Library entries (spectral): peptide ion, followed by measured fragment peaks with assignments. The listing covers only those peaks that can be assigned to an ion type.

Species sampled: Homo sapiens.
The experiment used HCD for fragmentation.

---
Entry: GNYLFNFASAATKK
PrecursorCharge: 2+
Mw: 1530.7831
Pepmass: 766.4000
peaks:
- [120.082, 44, "F immonium"]
- [129.103, 35, "y1-H2O"]
- [130.087, 6, "y1-NH3"]
- [136.077, 100, "Y immonium"]
- [147.113, 14, "y1"]
- [155.046, 12, "b2-NH3"]
- [172.073, 58, "b2"]
- [230.151, 17, "int(TK)"]
- [249.161, 14, "int(YL-CO)"]
- [262.120, 16, "int(FN)"]
- [275.208, 5, "y2"]
- [277.156, 10, "int(YL)"]
- [307.142, 16, "a3"]
- [335.137, 82, "b3"]
- [376.258, 5, "y3"]
- [420.226, 4, "a4"]
- [424.226, 4, "int(YLF)"]
- [447.294, 9, "y4"]
- [448.222, 10, "b4"]
- [518.332, 9, "y5"]
- [605.367, 24, "y6"]
- [676.403, 31, "y7"]
- [823.474, 30, "y8"]
- [920.490, 5, "y9-NH3"]
- [937.519, 49, "y9"]
- [1067.563, 11, "y10-NH3"]
- [1084.586, 80, "y10"]
P(correct): 0.99

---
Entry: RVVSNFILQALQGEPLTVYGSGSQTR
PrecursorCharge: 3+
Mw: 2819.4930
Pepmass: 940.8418
peaks:
- [120.081, 3, "F immonium"]
- [157.134, 3, "int(AL-CO)"]
- [175.120, 3, "y1"]
- [183.150, 12, "int(PL-CO)"]
- [185.129, 4, "int(AL)"]
- [186.088, 4, "int(QG)"]
- [200.103, 4, "int(QA)"]
- [211.144, 9, "int(PL)"]
- [242.150, 21, "int(LQ)"]
- [276.168, 4, "y2"]
- [294.182, 17, "int(PLT-H2O)"]
- [297.120, 5, "int(QGE-H2O)"]
- [299.172, 3, "int(LQG)"]
- [312.193, 11, "int(PLT)"]
- [313.188, 13, "int(LQA)"]
- [315.131, 10, "int(QGE)"]
- [349.151, 3, "int(SNF)"]
- [355.245, 7, "b3"]
- [404.228, 3, "y3"]
- [408.741, 12, "b7++"]
- [411.261, 4, "int(PLTV)"]
- [428.213, 4, "int(LQGE)"]
- [441.246, 3, "int(QALQ)"]
- [465.283, 18, "b8++"]
- [491.257, 4, "y4"]
- [529.313, 15, "b9++"]
- [548.280, 12, "y5"]
- [556.320, 14, "b5"]
- [564.832, 39, "b10++"]
- [621.375, 3, "b11++"]
- [624.323, 7, "y12-H2O++"]
- [633.329, 20, "y12++"]
- [635.312, 11, "y6"]
- [692.334, 48, "y7"]
- [703.390, 24, "b6"]
- [713.914, 17, "b13++"]
- [788.481, 7, "a7"]
- [816.474, 52, "b7"]
- [855.397, 77, "y8"]
- [901.565, 6, "a8"]
- [929.559, 27, "b8"]
- [954.466, 27, "y9"]
- [1029.619, 4, "a9"]
- [1055.514, 32, "y10"]
- [1057.626, 22, "b9"]
- [1100.664, 6, "a10"]
- [1128.655, 27, "b10"]
- [1168.598, 6, "y11"]
- [1213.749, 5, "a11"]
- [1241.741, 23, "b11"]
- [1247.640, 4, "y12-H2O"]
- [1265.653, 100, "y12"]
- [1369.799, 9, "b12"]
- [1394.697, 6, "y13"]
- [1426.820, 3, "b13"]
- [1451.716, 24, "y14"]
- [1527.868, 4, "a14"]
- [1555.864, 27, "b14"]
- [1562.742, 3, "y15-NH3"]
- [1579.781, 8, "y15"]
P(correct): 0.99

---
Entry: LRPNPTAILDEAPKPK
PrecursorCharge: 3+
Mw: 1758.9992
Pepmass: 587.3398
peaks:
- [129.102, 20, "y1-H2O"]
- [147.113, 10, "y1"]
- [169.097, 6, "int(AP)"]
- [212.103, 6, "int(PN)"]
- [226.155, 48, "y2-H2O"]
- [229.118, 11, "int(LD)"]
- [244.165, 27, "y2"]
- [245.076, 7, "int(DE)"]
- [253.165, 8, "b2-NH3"]
- [270.193, 7, "b2"]
- [326.198, 8, "y6-H2O++"]
- [331.192, 47, "b6-H2O++"]
- [340.199, 8, "b6++"]
- [366.711, 51, "b7-H2O++"]
- [375.717, 12, "b7++"]
- [432.258, 17, "b8++"]
- [449.255, 9, "y8++"]
- [469.313, 38, "y4"]
- [481.287, 26, "b4"]
- [505.799, 6, "y9++"]
- [540.349, 26, "y5"]
- [651.385, 10, "y6-H2O"]
- [661.376, 9, "b6-H2O"]
- [669.391, 29, "y6"]
- [679.388, 12, "b6"]
- [722.427, 16, "a7"]
- [750.424, 100, "b7"]
- [766.404, 6, "y7-H2O"]
- [784.418, 79, "y7"]
- [835.513, 13, "a8"]
- [863.508, 62, "b8"]
- [897.502, 57, "y8"]
- [976.596, 9, "b9"]
- [1010.586, 14, "y9"]
- [1081.621, 13, "y10"]
- [1091.611, 6, "b10"]
P(correct): 0.99